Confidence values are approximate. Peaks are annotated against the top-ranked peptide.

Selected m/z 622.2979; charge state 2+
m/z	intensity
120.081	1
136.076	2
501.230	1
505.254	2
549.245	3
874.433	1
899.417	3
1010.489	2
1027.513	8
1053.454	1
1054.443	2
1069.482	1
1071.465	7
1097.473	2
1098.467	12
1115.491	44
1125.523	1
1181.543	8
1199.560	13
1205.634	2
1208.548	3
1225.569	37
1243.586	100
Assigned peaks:
Y immonium 136.076
y8-H2O²⁺ 505.254
y8-NH3 1010.489
y8 1027.513
a9 1069.482
b9 1097.473
y9-NH3 1125.523
p 1243.586
ID: TDLLLEPYNK and a calcium ion in place of two protons (+37.947 Da), position not fixed by the fragments
Match confidence: 40%
Close rivals: none in contention

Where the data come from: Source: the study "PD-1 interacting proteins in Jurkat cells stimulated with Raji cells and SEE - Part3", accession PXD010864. The sample comes from Homo sapiens. Recorded for this sample: strain: Jurkat T cells with Raji B cells; material: cell lysate; extract: Strep-Tactin affinity purification of PD-1 complexes. Enzyme: trypsin. The instrument used was Orbitrap Fusion Lumos. Fragments with a clear isotope pattern were recalculated as singly charged ions.